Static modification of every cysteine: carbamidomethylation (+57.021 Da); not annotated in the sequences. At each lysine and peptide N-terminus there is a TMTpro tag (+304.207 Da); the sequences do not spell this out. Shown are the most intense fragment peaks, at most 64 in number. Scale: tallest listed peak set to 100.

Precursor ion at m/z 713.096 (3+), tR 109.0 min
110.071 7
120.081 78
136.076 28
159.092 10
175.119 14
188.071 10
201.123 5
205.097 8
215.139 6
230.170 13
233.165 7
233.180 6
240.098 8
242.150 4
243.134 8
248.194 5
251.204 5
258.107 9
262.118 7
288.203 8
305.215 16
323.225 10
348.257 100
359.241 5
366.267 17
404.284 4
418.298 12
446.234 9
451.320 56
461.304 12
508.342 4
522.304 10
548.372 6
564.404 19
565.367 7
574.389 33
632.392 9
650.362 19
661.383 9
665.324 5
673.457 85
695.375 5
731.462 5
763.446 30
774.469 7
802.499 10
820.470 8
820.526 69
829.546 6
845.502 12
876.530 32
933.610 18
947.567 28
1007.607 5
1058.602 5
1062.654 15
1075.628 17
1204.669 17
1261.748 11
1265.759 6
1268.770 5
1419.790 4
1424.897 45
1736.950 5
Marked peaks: y1 175.12; y2 288.20; y3 359.24; y4 522.30; y5 650.36; y6 763.45; y7 876.53; y8 947.57; y9 1075.63; y10 1204.67; b2 461.30; b3 574.39; b4 673.46; b5 820.53; b6 933.61; b7 1062.65; b9 1261.75; y9-NH3 1058.60; int(LE-CO) 215.14; int(EQ-H2O) 240.10; int(IQ) 242.15; int(LE) 243.13; int(EQ) 258.11; immonium F 120.08; immonium Y 136.08; intact tag 305.22
Possible identities:
* GVLVFLEQALIQYALR (prob. 0.98)
Modified residues: only the fixed ones
Formula: C95[13C]7H166N22[15N]2O25
Share of listed intensity explained: 55%
Backbone bonds with an ion: 14 of 15
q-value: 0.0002
Protein match: Serine--tRNA ligase, cytoplasmic (Sars1, Q6P799)
Organism: Rattus norvegicus
Precursor neutral mass: 2136.266 Da

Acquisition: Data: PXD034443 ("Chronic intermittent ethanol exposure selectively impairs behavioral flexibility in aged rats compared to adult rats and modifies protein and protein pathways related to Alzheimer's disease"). The sample was obtained from Rattus norvegicus. The sample: material: hippocampus; time: young adult (8 weeks old at start); tmt mix: ethanol gavage and water gavage rats; fraction: 8. enzyme=trypsin. Analysis was carried out on Q Exactive HF.